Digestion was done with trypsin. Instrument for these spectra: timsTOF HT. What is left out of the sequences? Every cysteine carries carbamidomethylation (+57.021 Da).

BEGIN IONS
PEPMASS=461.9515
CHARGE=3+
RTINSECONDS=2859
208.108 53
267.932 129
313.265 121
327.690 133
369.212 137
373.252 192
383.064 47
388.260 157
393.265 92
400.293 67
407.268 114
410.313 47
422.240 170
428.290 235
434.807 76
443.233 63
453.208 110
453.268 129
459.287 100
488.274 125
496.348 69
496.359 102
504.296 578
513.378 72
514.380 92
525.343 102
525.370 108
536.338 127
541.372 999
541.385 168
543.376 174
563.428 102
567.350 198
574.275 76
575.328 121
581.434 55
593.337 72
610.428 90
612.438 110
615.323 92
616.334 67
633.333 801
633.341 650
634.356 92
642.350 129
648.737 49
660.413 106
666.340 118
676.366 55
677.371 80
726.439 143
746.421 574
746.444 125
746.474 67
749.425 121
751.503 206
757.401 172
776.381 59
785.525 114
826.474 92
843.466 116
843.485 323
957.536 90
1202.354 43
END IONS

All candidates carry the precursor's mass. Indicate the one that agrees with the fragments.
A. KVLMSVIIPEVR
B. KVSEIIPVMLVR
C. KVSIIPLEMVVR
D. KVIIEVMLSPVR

Select C (KVSIIPLEMVVR). Matched b and y ion counts: 1 for A, 0 for B, 9 for C and 0 for D.

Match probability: 99%
Assigned peaks: 373.252 is y3 | 400.293 is a4 | 422.240 is y7++ | 428.290 is b4 | 453.268 is internal IPLE | 504.296 is y4 | 513.378 is a5 | 541.372 is b5 | 615.323 is y5-H2O | 633.341 is y5 | 746.421 is y6 | 751.503 is b7 | 843.485 is y7